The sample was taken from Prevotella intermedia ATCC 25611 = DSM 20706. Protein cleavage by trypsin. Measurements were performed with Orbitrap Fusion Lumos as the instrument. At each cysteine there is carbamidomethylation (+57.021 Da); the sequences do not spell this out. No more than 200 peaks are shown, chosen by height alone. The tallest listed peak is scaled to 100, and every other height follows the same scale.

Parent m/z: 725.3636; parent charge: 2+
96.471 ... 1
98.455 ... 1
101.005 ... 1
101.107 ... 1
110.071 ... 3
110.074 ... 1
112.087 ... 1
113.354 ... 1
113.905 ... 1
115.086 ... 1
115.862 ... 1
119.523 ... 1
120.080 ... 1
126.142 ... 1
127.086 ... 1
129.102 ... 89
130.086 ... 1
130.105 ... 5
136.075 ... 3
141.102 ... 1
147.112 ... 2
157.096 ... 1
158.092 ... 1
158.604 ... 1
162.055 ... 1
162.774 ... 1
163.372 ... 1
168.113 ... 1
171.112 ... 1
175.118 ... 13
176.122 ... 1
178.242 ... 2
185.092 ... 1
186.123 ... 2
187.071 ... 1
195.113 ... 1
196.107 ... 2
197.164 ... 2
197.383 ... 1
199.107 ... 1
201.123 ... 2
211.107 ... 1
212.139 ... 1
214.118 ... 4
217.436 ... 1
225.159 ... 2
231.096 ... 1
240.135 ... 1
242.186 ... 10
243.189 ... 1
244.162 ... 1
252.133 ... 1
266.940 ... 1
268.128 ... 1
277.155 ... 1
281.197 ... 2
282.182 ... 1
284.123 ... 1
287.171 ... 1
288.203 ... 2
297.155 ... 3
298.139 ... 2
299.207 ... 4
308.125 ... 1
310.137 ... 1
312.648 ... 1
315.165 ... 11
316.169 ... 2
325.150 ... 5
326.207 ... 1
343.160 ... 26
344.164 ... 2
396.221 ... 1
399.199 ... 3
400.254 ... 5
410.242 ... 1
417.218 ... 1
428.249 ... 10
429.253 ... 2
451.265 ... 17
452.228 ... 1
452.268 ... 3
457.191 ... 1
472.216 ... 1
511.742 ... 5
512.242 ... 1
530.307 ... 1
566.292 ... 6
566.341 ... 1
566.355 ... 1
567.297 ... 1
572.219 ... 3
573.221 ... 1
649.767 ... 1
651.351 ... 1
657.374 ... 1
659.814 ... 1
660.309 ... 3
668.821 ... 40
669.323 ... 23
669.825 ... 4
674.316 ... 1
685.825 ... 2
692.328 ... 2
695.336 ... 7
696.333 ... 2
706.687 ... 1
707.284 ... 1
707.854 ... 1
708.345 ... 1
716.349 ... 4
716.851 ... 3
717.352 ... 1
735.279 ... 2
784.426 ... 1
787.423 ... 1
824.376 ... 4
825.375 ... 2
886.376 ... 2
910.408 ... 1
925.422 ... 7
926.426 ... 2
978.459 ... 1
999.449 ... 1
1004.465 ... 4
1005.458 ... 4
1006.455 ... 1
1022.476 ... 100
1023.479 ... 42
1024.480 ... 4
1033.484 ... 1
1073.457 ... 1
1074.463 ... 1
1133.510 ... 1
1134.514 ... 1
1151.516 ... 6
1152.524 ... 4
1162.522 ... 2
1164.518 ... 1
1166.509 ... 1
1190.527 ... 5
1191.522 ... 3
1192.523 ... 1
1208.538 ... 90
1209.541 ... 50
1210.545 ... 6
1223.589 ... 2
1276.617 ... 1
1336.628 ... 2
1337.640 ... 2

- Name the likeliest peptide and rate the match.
  IKGEPTEEDYIR
Estimated probability: 0.99

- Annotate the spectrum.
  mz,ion
101.11,immonium K
112.09,immonium R-NH3
136.08,immonium Y
158.09,y1-NH3
171.11,PT-CO internal
175.12,y1
176.12,y1 iso1
186.12,KG internal
187.07,GE internal
199.11,PT internal
225.16,b2-NH3
231.10,TE internal
242.19,b2
243.19,b2 iso1
277.16,YI internal
281.20,b3-H2O
282.18,b3-NH3
284.12,GEP internal
288.20,y2
297.16,KGE-H2O internal
299.21,b3
315.17,KGE internal
316.17,KGE internal iso1
400.25,a4
410.24,b4-H2O
428.25,b4
429.25,b4 iso1
451.27,y3
452.27,y3 iso1
457.19,EPTE internal
511.74,y8²⁺
512.24,y8²⁺ iso1
566.29,y4
567.30,y4 iso1
572.22,PTEED internal
573.22,PTEED internal iso1
659.81,y11-H2O²⁺
660.31,y11-NH3²⁺
668.82,y11²⁺
669.32,y11²⁺ iso1
669.83,y11²⁺ iso2
695.34,y5
735.28,PTEEDY internal
824.38,y6
825.38,y6 iso1
925.42,y7
926.43,y7 iso1
1004.47,y8-H2O
1022.48,y8
1023.48,y8 iso1
1024.48,y8 iso2
1133.51,y9-H2O
1134.51,y9-H2O iso1
1151.52,y9
1152.52,y9 iso1
1162.52,b10
1190.53,y10-H2O
1191.52,y10-H2O iso1
1192.52,y10-H2O iso2
1208.54,y10
1209.54,y10 iso1
1210.55,y10 iso2
1336.63,y11
1337.64,y11 iso1

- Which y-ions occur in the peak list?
  y1, y2, y3, y4, y5, y6, y7, y8, y9, y10 and y11.

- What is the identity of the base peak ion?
  Peak m/z 1022.476 -> y8: the last 8 residues (PTEEDYIR), charge 1+.

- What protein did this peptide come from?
  tRNA preQ1(34) S-adenosylmethionine ribosyltransferase-isomerase QueA (CTI16_02305, A0AAJ3RRL7), residues 64 to 75; the same sequence is also encoded elsewhere (other genes: 4).